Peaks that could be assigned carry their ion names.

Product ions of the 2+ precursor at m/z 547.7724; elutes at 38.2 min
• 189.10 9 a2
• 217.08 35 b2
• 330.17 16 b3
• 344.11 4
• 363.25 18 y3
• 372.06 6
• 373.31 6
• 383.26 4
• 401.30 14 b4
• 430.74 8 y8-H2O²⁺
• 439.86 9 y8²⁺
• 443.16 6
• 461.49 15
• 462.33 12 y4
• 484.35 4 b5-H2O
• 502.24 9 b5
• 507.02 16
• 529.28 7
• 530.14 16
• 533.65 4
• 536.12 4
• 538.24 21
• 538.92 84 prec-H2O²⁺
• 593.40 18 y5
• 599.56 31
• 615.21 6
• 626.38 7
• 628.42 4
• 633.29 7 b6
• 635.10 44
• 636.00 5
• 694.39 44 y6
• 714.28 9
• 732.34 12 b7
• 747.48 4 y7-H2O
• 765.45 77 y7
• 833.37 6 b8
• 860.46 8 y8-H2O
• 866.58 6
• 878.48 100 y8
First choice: SEIATMVTDK (0.99)
Elemental formula: C45H79N11O18S
Calculated mass: 1093.5325 Da
Mass error: -2.1 ppm
Matched intensity: 69%
Cleavages seen: 7 of 9
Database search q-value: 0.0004
Neutral mass: 1093.530 Da
Order taken from the database: S1-E2, D9-K10

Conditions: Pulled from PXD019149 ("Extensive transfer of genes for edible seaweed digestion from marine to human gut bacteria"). The sample material stems from Bacteroides thetaiotaomicron. Conditions of this sample: strain: 3731. Peptides were produced with trypsin as the protease. Spectra from LTQ Orbitrap Classic, fragmentation method CID. Expect fragment mass errors of up to 0.5 m/z.